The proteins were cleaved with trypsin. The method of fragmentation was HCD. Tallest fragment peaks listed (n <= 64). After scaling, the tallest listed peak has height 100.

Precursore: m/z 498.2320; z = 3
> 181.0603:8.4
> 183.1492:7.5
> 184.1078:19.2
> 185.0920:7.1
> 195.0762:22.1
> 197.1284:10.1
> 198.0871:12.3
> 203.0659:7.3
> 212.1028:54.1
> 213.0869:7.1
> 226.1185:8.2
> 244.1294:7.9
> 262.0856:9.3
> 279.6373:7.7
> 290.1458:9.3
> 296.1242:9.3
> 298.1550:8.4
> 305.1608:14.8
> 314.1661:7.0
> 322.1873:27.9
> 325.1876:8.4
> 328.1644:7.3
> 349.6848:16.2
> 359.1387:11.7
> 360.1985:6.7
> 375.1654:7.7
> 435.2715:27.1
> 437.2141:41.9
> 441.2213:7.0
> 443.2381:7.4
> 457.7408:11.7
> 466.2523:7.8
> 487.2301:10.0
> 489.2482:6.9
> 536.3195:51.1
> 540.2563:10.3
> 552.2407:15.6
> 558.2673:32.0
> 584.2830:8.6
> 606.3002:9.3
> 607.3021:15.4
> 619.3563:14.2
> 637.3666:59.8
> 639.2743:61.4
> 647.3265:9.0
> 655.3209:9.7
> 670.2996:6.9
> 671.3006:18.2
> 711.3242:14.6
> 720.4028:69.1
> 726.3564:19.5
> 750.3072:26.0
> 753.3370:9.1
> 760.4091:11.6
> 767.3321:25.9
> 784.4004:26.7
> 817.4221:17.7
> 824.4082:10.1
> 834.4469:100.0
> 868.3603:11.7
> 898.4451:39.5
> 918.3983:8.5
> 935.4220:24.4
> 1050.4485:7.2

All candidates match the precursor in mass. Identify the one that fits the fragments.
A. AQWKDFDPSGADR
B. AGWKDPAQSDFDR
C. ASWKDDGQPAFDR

B, i.e. AGWKDPAQSDFDR. Matched b and y ions stand at 2 for A, 14 for B and 3 for C.

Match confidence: 99%
Assignments:
  279.6373 b(5) 2+
  290.1458 y(2)
  328.1644 b(6) 2+
  375.1654 y(6)-H2O 2+
  437.2141 y(3)
  443.2381 b(4)
  487.2301 int GWKD
  540.2563 b(5)-H2O
  552.2407 y(4)
  558.2673 b(5)
  639.2743 y(5)
  655.3209 b(6)
  711.3242 y(12) 2+
  726.3564 b(7)
  750.3072 y(6)-NH3
  767.3321 y(6)
  918.3983 y(8)-NH3
  935.4220 y(8)
  1050.4485 y(9)